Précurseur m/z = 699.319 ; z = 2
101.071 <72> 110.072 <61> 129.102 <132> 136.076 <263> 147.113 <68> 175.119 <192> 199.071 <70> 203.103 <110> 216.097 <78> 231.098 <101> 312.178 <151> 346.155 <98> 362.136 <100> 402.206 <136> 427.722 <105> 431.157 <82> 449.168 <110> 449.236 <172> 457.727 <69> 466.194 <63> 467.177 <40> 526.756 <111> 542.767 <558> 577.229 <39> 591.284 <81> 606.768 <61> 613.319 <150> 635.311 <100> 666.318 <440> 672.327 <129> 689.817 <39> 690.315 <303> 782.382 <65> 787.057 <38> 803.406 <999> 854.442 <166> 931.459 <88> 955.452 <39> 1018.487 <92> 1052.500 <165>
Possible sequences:
1. ESYSQPAWHHR: 0.99
Modified residues: none | Order taken from the database: E1-S2, P6-A7
Fragment annotation: 803.406: y6 | 690.315: precursor-H2O 2+ | 136.076: immonium Y | 175.119: y1 | 449.236: y3 | 312.178: y2 | 402.206: y6 2+ | 449.168: b4-H2O | 362.136: b3-H2O | 635.311: y4 | 1018.487: y8 | 931.459: y7 | 591.284: y9 2+ | 216.097: SQ internal | 101.071: immonium Q | 199.071: b2-H2O | 457.727: y7-NH3 2+ | 466.194: SYSQ internal | 110.072: immonium H | 467.177: b4 | 577.229: b5-H2O

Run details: Material from Homo sapiens was analysed. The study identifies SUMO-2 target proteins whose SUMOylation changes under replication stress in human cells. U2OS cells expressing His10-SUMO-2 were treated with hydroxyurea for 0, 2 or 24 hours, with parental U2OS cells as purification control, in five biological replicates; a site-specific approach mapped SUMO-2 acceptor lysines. The sample: strain: U2OS; treatment: untreated; time: 0 h; extract: His10-SUMO-2 conjugate purification (denaturing). Digested with trypsin. Which fragmentation method? HCD.